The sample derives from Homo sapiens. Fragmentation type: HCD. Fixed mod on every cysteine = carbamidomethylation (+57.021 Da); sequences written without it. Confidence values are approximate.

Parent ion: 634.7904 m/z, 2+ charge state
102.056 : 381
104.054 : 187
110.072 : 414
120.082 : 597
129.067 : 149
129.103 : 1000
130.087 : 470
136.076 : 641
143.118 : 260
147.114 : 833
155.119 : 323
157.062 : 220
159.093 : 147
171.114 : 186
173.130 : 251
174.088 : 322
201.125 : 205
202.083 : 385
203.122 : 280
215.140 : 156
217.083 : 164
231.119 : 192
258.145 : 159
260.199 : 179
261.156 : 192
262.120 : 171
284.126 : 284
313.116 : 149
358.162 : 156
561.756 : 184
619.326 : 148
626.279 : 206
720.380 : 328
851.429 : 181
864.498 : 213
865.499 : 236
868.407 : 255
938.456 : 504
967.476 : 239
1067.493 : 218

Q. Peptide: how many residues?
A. 11 residues.

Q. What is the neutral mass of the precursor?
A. (m/z − 1.00728) × 2 = 1267.566 Da.

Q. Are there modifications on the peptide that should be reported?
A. No, none.

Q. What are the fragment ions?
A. 147.114 -> y1, 260.199 -> y2, 720.380 -> y6, 851.429 -> y7, 938.456 -> y8, 1067.493 -> y9, 202.083 -> b2, 129.103 -> y1-H2O, 130.087 -> y1-NH3, 313.116 -> b3-H2O, 174.088 -> a2, 626.279 -> precursor-NH3 2+, 102.056 -> immonium E, 104.054 -> immonium M

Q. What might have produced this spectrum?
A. {"NSESMTEETLK": 0.99}